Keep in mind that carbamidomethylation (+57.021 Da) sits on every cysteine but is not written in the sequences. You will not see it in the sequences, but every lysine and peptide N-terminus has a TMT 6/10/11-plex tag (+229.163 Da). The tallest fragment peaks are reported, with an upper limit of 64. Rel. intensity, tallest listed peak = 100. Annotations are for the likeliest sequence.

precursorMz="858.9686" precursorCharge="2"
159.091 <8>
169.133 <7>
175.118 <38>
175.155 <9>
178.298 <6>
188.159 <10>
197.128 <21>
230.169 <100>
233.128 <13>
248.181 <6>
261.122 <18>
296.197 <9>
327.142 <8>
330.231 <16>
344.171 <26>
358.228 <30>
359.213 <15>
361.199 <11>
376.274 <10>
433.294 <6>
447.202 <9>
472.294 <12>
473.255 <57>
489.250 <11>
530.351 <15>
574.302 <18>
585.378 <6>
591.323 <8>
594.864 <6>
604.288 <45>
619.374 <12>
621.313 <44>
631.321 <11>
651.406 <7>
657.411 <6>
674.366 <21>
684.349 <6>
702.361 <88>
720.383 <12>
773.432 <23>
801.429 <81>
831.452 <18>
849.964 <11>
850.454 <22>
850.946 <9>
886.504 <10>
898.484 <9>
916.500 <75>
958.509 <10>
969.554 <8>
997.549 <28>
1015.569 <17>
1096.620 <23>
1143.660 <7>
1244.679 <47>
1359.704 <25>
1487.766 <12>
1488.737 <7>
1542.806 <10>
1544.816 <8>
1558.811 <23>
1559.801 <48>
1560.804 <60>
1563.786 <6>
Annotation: immonium W = 159.091, internal VP-CO = 169.133, y1 = 175.118, internal VP = 197.128, tag ion = 230.169, internal PY-CO = 233.128, internal PY = 261.122, internal VPV = 296.197, a1 = 330.231, y2-NH3 = 344.171, b1 = 358.228, y2 = 361.199, internal PYW = 447.202, b2 = 473.255, b3 = 574.302, y4-NH3 = 604.288, y4 = 621.313, a4 = 674.366, b4-H2O = 684.349, b4 = 702.361, y5 = 720.383, a5 = 773.432, b5 = 801.429, prec-H2O²⁺ = 849.964, prec-NH3²⁺ = 850.454, b6 = 898.484, y7 = 916.500, a7 = 969.554, b7 = 997.549, y8 = 1015.569, b8 = 1096.620, y10 = 1244.679, y11 = 1359.704, b11 = 1542.806
First choice: QDTQVPVVPYWR
ID confidence: very strong
Modified residues: only the fixed ones
Monoisotopic mass: 1715.9198 Da
Precursor mass error: +1.7 ppm
Explained intensity: 72%

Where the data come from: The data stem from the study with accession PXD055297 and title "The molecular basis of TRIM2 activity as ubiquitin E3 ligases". Organisms in this study: Homo sapiens and Mus musculus. Conditions of this sample: method: TMT isobaric labelling, high pH reversed-phase fractionation, nanoLC-MS/MS DDA; fraction: fraction 11. The proteins underwent trypsin digestion. The technique used to fragment the peptides was HCD.